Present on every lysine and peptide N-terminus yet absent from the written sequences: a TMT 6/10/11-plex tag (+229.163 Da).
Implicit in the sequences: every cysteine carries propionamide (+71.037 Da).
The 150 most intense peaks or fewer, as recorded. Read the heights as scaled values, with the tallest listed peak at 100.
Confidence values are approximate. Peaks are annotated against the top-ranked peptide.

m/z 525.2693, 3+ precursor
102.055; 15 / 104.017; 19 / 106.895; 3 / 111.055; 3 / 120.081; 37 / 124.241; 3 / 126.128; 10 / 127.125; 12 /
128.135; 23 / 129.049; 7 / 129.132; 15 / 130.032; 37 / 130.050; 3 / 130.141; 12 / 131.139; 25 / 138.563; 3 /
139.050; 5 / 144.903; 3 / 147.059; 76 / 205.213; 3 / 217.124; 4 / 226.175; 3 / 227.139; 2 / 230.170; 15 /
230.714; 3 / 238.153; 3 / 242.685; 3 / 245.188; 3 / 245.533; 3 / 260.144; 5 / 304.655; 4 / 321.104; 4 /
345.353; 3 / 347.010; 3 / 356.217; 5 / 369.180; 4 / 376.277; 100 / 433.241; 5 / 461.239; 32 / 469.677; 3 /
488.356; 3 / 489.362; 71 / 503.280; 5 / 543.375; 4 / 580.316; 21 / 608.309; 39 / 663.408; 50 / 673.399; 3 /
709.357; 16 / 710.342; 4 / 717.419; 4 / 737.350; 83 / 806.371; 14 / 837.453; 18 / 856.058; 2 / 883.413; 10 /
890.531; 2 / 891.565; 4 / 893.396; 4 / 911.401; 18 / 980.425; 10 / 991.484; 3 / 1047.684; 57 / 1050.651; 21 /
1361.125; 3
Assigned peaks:
376.277  y1 +K
489.362  y2 +I
663.408  y3 +C
837.453  y4 +C
461.239  b2 +GC
608.309  b3 +F
737.350  b4 +E
911.401  b5 +C
893.396  b5-H2O
433.241  a2
580.316  a3
709.357  a4
102.055  immonium E
120.081  immonium F
230.170  tag ion
126.128  reporter
127.125  reporter
128.135  reporter
129.132  reporter
130.141  reporter
131.139  reporter
Match: GCFECCIK (prob. 99%)
Precursor error: -0.5 ppm | Share of listed intensity explained: 63% | Backbone bonds with an ion: 6 of 7 | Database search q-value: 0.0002

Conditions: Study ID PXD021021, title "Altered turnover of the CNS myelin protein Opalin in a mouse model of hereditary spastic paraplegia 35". Organism(s): Mus musculus. Enzyme: trypsin. Instrument used: LTQ Orbitrap Velos. These are deconvoluted peaks, so an ion of higher charge, the precursor included, can appear at its 1+ m/z.